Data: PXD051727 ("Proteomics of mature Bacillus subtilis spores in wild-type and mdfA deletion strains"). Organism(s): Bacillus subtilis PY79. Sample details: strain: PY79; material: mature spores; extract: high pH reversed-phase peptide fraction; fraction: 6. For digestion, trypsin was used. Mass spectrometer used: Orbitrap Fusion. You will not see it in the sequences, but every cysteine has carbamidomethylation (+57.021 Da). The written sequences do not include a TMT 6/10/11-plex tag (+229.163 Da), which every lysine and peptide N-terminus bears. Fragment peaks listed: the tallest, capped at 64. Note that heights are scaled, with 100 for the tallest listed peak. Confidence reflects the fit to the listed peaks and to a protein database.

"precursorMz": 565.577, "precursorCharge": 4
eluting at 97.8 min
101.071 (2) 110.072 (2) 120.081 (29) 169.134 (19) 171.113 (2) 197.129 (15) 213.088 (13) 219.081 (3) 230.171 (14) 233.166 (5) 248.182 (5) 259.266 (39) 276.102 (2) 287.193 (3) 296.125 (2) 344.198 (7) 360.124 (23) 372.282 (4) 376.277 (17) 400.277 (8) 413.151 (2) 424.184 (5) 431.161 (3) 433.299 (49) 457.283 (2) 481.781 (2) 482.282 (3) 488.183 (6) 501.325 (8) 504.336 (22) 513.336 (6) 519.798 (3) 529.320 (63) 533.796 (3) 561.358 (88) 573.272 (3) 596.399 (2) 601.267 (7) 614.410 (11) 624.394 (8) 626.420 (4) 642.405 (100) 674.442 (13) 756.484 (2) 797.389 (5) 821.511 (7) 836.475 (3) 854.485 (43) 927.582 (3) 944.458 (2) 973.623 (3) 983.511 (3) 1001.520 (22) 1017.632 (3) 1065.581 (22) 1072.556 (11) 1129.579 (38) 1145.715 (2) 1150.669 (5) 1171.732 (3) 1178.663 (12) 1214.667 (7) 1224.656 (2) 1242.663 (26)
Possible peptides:
* GIELPDM(ox)AGLPVFIGAGK | almost certain, 99%
Modified residues: oxidation on M7; Intensity explained: 87%; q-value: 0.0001; Neutral mass: 2258.279 Da; Stretches of unproven order: P5-D6, P11-V12
Marked peaks: 376.277: y1 +K, 433.299: y2 +G, 504.336: y3 +A, 561.358: y4 +G, 674.442: y5 +I, 821.511: y6 +F, 1017.632: y8 +PV, 287.193: b1 +G, 400.277: b2 +I, 529.320: b3 +E, 642.405: b4 +L, 854.485: b6 +PD, 1001.520: b7 +M(ox), 1072.556: b8 +A, 1129.579: b9 +G, 1242.663: b10 +L, 624.394: b4-18, 836.475: b6-18, 983.511: b7-18, 1065.581: b9-64, 1178.663: b10-64, 1224.656: b10-18, 372.282: a2, 501.325: a3, 614.410: a4, 1214.667: a10, 169.134: internal PV-28, 171.113: internal GL, 197.129: internal PV, 213.088: internal PD, 219.081: internal M(ox)A, 276.102: internal M(ox)AG, 344.198: internal PVF, 360.124: internal PDM(ox), 431.161: internal PDM(ox)A, 457.283: internal LPVF, 488.183: internal PDM(ox)AG, 601.267: internal PDM(ox)AGL, 120.081: immonium F, 230.171: intact tag